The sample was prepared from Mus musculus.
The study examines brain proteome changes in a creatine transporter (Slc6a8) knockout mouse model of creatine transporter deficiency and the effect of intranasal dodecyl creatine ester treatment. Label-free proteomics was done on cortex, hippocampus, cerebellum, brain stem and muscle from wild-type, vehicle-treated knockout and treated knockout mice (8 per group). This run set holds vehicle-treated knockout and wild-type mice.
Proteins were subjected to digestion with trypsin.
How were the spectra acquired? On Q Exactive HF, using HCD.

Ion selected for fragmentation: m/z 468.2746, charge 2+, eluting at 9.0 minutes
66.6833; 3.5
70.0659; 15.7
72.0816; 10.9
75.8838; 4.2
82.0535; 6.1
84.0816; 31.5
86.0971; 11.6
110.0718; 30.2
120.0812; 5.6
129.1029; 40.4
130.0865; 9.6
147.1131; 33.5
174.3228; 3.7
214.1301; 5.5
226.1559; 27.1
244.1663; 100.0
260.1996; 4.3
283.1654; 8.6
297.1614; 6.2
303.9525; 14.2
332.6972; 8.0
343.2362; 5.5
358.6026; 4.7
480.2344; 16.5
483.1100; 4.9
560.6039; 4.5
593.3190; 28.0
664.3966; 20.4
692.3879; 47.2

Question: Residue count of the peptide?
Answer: 8 residues long.

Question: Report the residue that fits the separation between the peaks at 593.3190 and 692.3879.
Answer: It works out to 99.0689, which fits valine (V) (residue mass 99.0684).

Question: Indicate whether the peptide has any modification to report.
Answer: No, none to report.

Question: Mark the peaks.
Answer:
| m/z | ion |
|---|---|
| 244.1663 | y2 |
| 692.3879 | b6 |
| 129.1029 | y1-H2O |
| 147.1131 | y1 |
| 84.0816 | imm(K-NH3) |
| 110.0718 | imm(H) |
| 593.3190 | b5 |
| 226.1559 | y2-H2O |
| 664.3966 | a6 |
| 480.2344 | b4 |
| 70.0659 | imm(P) |
| 86.0971 | imm(L/I) |
| 72.0816 | imm(V) |
| 130.0865 | y1-NH3 |
| 297.1614 | b5^2 |
| 214.1301 | b2 |
| 343.2362 | y3 |

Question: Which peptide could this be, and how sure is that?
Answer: GRHEIVPK, 0.99